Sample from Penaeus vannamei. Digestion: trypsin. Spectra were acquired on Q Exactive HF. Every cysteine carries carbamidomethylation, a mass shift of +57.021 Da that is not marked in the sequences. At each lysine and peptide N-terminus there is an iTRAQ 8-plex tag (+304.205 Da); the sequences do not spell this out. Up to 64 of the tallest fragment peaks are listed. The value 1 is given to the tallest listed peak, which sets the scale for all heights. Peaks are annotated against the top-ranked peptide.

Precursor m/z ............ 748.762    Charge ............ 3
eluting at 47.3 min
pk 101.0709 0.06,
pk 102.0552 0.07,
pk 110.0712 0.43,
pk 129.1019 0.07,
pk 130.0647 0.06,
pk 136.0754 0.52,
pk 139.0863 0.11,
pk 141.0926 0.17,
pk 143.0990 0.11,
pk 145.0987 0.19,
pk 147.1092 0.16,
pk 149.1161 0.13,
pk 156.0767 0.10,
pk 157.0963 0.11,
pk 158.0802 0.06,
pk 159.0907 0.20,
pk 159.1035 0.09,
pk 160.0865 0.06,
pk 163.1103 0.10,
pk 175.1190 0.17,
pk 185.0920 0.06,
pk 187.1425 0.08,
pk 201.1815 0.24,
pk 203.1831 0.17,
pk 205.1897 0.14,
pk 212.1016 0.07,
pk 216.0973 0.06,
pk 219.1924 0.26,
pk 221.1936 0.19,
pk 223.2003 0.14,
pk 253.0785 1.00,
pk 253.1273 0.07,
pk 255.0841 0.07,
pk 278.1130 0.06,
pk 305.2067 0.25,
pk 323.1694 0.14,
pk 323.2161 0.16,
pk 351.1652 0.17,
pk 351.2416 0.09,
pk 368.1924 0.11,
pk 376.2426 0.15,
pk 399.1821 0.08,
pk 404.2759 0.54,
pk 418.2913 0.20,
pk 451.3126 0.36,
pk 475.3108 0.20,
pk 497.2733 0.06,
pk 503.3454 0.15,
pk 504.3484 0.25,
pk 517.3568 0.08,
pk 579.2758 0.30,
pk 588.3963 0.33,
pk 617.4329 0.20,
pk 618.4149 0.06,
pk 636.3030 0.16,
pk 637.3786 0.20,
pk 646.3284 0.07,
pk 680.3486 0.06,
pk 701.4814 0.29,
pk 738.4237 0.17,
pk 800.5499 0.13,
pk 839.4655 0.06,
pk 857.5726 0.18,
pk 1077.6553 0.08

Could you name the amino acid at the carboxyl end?
That is lysine (K).

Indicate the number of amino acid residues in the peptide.
Residue count: 16.

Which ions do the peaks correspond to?
451.31 (y1 +K) | 637.38 (y3 +GE) | 738.42 (y4 +T) | 839.47 (y5 +T) | 376.24 (b1 +A) | 475.31 (b2 +V) | 588.40 (b3 +L) | 701.48 (b4 +L) | 800.55 (b5 +V) | 857.57 (b6 +G) | 1077.66 (b8 +YG) | 278.11 (internal GYG) | 102.06 (imm. E) | 136.08 (imm. Y)

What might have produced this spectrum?
AVLLVGYGVDNTTGEK, 0.99